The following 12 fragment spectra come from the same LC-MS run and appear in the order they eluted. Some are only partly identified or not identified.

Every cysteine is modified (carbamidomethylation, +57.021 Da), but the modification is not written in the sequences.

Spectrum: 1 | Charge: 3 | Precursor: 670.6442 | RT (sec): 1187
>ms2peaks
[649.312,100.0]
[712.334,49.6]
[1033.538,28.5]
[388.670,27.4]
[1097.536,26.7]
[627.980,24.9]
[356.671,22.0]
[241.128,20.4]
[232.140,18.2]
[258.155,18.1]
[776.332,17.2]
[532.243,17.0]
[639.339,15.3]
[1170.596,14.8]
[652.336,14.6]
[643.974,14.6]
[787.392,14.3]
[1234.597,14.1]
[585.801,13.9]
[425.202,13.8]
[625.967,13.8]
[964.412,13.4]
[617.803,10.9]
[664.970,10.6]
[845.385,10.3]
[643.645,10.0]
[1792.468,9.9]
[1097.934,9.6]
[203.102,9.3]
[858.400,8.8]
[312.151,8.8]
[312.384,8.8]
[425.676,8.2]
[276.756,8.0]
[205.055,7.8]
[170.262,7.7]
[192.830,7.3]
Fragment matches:
232.140	y2
532.243	y6
776.332	y8
388.670	y8²⁺
258.155	b2
1097.536	b10
1234.597	b11
617.803	b11²⁺
712.334	y8-CH4SO
356.671	y8-CH4SO²⁺
964.412	y10-CH4SO
241.128	b2-NH3
1033.538	b10-CH4SO
1170.596	b11-CH4SO
649.312	p-CH4SO³⁺
664.970	p-NH3³⁺
312.151	int PVD
Leading candidate: TRPVAM[Oxidation]NPVDHPM[Oxidation]GGGEGR - 0.90
Precursor neutral mass: 2008.911 Da

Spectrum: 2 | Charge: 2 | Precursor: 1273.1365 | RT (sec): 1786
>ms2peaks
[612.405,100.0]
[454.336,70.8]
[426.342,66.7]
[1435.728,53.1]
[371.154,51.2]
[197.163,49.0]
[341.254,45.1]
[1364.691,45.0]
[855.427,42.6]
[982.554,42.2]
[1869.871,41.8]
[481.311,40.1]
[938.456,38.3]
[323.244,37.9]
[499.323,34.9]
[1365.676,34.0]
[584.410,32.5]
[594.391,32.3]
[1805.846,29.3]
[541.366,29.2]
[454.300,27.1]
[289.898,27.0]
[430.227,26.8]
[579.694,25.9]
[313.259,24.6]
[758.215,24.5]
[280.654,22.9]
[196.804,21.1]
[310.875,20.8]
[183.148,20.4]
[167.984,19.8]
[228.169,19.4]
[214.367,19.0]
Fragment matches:
855.427	y8
228.169	b2
341.254	b3
454.336	b4
541.366	b5
612.405	b6
982.554	b10
430.227	y4-H2O
1869.871	y18-CH4SO
323.244	b3-H2O
594.391	b6-H2O
313.259	a3
426.342	a4
584.410	a6
371.154	int PSAD
Leading candidate: KVIISAPSADAPM[Oxidation]FVM[Oxidation]GVNHETAK - 0.90
Precursor neutral mass: 2544.258 Da

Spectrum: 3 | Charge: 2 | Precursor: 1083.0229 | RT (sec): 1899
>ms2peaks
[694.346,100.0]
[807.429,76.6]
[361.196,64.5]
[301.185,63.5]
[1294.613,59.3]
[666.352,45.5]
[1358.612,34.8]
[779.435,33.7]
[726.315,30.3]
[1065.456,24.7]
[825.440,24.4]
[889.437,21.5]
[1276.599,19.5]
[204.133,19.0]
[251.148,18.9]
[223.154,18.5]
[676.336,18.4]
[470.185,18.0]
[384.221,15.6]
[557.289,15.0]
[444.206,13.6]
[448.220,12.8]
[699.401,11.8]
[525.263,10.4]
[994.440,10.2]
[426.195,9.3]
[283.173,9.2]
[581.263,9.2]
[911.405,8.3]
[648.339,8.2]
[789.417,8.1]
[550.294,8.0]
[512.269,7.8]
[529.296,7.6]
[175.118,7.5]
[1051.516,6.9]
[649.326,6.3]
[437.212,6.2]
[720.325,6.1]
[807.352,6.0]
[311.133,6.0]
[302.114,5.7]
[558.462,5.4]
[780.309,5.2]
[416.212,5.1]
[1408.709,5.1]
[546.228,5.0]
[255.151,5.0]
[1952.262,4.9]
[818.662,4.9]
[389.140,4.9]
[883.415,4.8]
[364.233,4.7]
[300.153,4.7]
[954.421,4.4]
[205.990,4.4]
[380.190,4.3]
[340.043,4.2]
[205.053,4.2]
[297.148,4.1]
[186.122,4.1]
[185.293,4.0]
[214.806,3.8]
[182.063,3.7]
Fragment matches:
204.133	y2
301.185	y3
448.220	y4
648.339	y6
889.437	y9
1358.612	y13
444.206	b5
557.289	b6
694.346	b7
807.429	b8
1276.599	b12
186.122	y2-H2O
283.173	y3-H2O
384.221	y4-CH4SO
825.440	y9-CH4SO
1294.613	y13-CH4SO
426.195	b5-H2O
676.336	b7-H2O
789.417	b8-H2O
416.212	a5
529.296	a6
666.352	a7
779.435	a8
223.154	int IH-CO
251.148	int IH
300.153	int IGE
302.114	int M[Oxidation]PG
364.233	int IHI
380.190	int EIH
437.212	int GEIH
470.185	int PENE
Leading candidate: SGIGEIHIPENEPGSSIM[Oxidation]PGK - 0.90
Precursor neutral mass: 2164.031 Da

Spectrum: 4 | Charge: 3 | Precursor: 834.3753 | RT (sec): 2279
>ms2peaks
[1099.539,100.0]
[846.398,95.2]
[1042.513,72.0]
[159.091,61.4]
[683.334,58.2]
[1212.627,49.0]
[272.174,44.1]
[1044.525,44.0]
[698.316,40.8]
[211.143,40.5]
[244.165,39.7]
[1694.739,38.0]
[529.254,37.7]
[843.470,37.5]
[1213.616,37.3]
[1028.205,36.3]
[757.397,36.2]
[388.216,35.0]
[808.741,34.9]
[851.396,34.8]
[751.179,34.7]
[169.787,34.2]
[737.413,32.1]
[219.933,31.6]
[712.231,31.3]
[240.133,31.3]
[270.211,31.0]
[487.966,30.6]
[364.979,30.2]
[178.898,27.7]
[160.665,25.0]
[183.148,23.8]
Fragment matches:
683.334	y5
846.398	y6
1042.513	y8
1099.539	y9
1212.627	y10
272.174	a2
159.091	Imm-W
Leading candidate: IWDEWADSNGDLGPVYGHQWR - 0.90
Precursor neutral mass: 2500.104 Da

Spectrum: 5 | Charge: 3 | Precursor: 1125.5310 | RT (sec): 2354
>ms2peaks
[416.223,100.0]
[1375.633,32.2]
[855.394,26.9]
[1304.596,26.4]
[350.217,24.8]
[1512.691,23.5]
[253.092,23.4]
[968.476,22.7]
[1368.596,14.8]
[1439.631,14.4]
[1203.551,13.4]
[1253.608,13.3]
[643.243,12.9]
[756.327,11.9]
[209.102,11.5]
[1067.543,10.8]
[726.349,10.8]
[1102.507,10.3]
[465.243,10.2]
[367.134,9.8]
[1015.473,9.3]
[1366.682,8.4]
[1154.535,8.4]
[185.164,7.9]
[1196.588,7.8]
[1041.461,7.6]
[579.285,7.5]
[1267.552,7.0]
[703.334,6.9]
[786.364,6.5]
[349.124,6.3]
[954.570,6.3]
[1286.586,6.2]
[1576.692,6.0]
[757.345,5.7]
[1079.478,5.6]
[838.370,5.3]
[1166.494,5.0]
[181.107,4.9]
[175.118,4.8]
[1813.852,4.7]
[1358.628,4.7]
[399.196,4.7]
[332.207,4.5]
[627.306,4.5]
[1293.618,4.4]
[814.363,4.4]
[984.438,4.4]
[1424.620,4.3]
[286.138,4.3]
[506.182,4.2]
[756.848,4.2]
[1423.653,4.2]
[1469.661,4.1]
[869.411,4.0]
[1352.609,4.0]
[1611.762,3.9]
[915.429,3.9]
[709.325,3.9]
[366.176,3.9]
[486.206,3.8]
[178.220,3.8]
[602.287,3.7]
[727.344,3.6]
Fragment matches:
175.118	y1
416.223	y4
602.287	y6
703.334	y7
1079.478	y10
1166.494	y11
1267.552	y12
1368.596	y13
1439.631	y14
1576.692	y15
350.217	b3
465.243	b4
579.285	b5
726.349	b6
855.394	b7
968.476	b8
1067.543	b9
1196.588	b10
1253.608	b11
627.306	b11²⁺
1366.682	b12
399.196	y4-NH3
786.364	y8-CH4SO
1015.473	y10-CH4SO
1102.507	y11-CH4SO
1203.551	y12-CH4SO
1304.596	y13-CH4SO
1375.633	y14-CH4SO
1512.691	y15-CH4SO
1611.762	y16-CH4SO
1813.852	y18-CH4SO
332.207	b3-H2O
709.325	b6-NH3
838.370	b7-NH3
185.164	a2
181.107	int HA-CO
209.102	int HA
253.092	int HD
286.138	int VEG
366.176	int IHD
367.134	int HDN
506.182	int DNFE
Leading candidate: VIHDNFEIVEGLMTTVHATTSTQM[Oxidation]TADGPSR - 0.99
Precursor neutral mass: 3373.571 Da

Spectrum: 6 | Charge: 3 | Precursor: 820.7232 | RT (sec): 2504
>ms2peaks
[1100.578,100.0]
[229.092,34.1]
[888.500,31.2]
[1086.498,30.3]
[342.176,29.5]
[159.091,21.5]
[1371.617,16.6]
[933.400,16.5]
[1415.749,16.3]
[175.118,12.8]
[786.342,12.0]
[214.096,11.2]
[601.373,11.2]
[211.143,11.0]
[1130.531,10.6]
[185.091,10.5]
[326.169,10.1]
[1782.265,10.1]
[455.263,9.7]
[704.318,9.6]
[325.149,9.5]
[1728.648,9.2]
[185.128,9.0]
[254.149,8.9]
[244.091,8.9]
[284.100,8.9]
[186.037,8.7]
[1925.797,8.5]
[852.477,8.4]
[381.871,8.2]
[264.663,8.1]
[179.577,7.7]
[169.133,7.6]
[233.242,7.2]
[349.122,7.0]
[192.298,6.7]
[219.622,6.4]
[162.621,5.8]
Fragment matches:
704.318	y6
1086.498	y10
1371.617	y13
229.092	b2
342.176	b3
455.263	b4
325.149	b3-NH3
326.169	int LDP
Leading candidate: NNLIFMNEIGLDPGIDHMSAMK - 0.90
Precursor neutral mass: 2459.148 Da

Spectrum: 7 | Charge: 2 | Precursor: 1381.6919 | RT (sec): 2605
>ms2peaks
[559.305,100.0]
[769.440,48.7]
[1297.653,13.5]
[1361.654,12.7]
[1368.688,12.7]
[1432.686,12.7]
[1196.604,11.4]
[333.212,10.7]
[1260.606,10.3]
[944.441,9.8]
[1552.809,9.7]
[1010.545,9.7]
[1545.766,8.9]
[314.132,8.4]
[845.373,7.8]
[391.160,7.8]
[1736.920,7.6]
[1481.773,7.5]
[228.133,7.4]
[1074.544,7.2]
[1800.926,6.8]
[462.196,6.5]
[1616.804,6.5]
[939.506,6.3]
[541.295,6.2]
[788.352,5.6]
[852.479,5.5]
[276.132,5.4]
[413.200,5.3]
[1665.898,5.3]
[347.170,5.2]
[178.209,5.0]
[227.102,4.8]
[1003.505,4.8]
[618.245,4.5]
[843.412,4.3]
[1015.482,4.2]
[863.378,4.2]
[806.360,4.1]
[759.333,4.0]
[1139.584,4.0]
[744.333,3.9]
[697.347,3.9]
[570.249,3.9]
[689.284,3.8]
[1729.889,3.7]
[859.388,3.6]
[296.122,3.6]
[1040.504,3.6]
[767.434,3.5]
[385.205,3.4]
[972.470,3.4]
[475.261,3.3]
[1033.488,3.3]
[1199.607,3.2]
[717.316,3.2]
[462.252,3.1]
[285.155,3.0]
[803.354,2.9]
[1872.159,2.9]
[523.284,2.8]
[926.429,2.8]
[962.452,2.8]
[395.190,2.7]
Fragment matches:
333.212	y3
462.252	y4
559.305	y5
769.440	y7
1003.505	y9
1074.544	y10
1260.606	y12
1361.654	y13
1432.686	y14
1545.766	y15
1616.804	y16
1729.889	y17
1800.926	y18
228.133	b3
863.378	b10
962.452	b11
1033.488	b12
541.295	y5-H2O
852.479	y8-CH4SO
939.506	y9-CH4SO
1010.545	y10-CH4SO
1139.584	y11-CH4SO
1196.604	y12-CH4SO
1297.653	y13-CH4SO
1368.688	y14-CH4SO
1481.773	y15-CH4SO
1552.809	y16-CH4SO
1665.898	y17-CH4SO
1736.920	y18-CH4SO
744.333	b9-H2O
845.373	b10-H2O
944.441	b11-H2O
1015.482	b12-H2O
1199.607	b14-H2O
227.102	int PE
276.132	int AFG
296.122	int PES-H2O
314.132	int PES
347.170	int AFGA
391.160	int FGAD
413.200	int PESV
Leading candidate: GVAFGADSGTVALALATGEASM[Oxidation]PIPESVK - 0.99
Precursor neutral mass: 2761.369 Da

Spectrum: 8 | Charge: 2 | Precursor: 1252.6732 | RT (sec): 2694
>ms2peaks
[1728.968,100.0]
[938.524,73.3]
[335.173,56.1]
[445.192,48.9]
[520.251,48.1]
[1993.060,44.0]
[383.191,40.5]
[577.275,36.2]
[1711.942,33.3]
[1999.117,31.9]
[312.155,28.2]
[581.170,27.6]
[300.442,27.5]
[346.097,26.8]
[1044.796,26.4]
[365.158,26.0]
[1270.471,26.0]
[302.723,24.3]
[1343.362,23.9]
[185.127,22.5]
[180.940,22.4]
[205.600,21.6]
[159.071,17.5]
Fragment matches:
335.173	y3
520.251	y5
577.275	y6
1728.968	y16
938.524	y17²⁺
185.127	b2
1711.942	y16-NH3
383.191	b4-H2O
445.192	int DTLD
Leading candidate: LADTLDFPLLIRPSYVLGGQGMK - 0.90
Precursor neutral mass: 2503.332 Da

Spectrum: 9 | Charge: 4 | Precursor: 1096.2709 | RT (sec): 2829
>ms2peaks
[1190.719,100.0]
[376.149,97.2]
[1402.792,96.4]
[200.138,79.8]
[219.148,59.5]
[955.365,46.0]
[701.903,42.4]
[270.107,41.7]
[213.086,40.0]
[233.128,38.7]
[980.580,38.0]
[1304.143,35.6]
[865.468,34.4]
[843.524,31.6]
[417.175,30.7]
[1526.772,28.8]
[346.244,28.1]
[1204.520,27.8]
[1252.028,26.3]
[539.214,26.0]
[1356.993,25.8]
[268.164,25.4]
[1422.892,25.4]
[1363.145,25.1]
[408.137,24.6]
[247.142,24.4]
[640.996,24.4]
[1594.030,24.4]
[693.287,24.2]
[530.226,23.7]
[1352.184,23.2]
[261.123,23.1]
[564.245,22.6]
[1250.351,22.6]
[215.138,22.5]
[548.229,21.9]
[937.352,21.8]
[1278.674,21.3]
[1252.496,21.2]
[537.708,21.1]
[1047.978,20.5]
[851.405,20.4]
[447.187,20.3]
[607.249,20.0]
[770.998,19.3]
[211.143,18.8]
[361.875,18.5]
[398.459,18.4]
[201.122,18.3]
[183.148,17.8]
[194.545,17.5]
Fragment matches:
346.244	y3
843.524	y8
980.580	y9
1190.719	y11
1402.792	y13
701.903	y13²⁺
247.142	b2
219.148	a2
270.107	int PDG
376.149	int PYD
408.137	int YED
417.175	int PDGF
447.187	int PYDA
548.229	int PYDAT
564.245	int PDGFF
Leading candidate: VFPYDATYEDLNSFNPDGFFLSNGPGDPDPLHGVIEVAKK - 0.60
Precursor neutral mass: 4381.054 Da

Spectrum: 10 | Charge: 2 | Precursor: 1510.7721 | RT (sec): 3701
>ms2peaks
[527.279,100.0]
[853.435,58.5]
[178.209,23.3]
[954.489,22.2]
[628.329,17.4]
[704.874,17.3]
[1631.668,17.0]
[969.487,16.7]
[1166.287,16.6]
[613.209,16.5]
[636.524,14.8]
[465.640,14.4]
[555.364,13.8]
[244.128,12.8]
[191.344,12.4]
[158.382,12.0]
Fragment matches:
527.279	y5
628.329	y6
853.435	y8
954.489	b8
Leading candidate: NLQQVEELAEQIIGM[Oxidation]QLITPQTPPEGK - 0.60
Precursor neutral mass: 3019.530 Da

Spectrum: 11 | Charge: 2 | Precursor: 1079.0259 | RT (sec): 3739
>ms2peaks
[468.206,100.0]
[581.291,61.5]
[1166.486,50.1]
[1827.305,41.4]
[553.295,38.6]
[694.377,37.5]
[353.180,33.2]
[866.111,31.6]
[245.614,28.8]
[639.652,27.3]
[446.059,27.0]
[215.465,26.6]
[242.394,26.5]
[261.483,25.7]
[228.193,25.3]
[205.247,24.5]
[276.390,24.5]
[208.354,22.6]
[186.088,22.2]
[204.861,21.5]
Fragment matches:
1166.486	y10
353.180	b3
468.206	b4
581.291	b5
694.377	b6
553.295	a5
Leading candidate: [Gln->pyro-Glu]-QLQDIIAILGMEELSEEDK - 0.90
Precursor neutral mass: 2156.037 Da

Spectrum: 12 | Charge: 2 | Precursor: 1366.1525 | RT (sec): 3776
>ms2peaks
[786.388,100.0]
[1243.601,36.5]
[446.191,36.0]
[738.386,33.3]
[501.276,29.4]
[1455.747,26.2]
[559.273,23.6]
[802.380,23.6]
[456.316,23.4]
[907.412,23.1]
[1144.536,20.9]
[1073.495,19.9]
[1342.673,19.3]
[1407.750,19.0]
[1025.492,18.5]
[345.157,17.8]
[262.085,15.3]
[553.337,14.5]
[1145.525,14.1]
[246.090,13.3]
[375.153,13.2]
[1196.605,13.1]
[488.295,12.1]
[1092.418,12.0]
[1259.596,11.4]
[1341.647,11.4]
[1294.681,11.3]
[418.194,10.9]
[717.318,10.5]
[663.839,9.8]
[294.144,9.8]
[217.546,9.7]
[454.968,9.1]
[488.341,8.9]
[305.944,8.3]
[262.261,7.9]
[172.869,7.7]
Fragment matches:
501.276	y4
786.388	y7
1073.495	y10
1144.536	y11
1243.601	y12
1342.673	y13
1455.747	y14
246.090	b2
345.157	b3
Leading candidate: NMVTGAAQM[Oxidation]DGAILVVAATDGPMPQTR - 0.85
Precursor neutral mass: 2730.290 Da

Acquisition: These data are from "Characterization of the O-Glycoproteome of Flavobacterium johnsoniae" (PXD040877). Species: Flavobacterium johnsoniae UW101. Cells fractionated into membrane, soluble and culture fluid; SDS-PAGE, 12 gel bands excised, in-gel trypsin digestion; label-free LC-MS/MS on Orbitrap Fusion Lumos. The sample: strain: UW101; material: soluble fraction; extract: SDS-PAGE gel bands, trypsin digest. Digestion protease: trypsin. Spectra were acquired on Orbitrap Fusion Lumos.